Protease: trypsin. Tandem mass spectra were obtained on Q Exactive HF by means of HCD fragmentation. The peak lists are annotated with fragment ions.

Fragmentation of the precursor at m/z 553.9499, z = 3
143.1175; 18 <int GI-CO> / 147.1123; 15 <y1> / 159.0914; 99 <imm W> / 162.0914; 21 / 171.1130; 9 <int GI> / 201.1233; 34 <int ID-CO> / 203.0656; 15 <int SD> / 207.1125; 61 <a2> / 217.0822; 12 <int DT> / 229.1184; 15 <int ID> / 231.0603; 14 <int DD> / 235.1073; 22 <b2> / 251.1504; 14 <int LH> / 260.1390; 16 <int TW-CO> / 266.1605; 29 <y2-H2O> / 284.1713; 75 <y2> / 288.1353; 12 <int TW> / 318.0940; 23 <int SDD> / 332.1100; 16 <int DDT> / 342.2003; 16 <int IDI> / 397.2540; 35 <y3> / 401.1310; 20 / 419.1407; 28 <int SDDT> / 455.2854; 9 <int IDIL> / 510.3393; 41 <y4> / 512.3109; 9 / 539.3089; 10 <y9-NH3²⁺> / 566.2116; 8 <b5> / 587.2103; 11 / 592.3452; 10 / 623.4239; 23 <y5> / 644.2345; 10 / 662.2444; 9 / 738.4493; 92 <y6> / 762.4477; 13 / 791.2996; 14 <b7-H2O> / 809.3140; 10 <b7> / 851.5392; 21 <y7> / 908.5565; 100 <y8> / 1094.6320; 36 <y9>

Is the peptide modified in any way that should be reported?
No modifications to list.

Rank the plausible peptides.
FSDDTWGIDILLHK (confidence 0.99)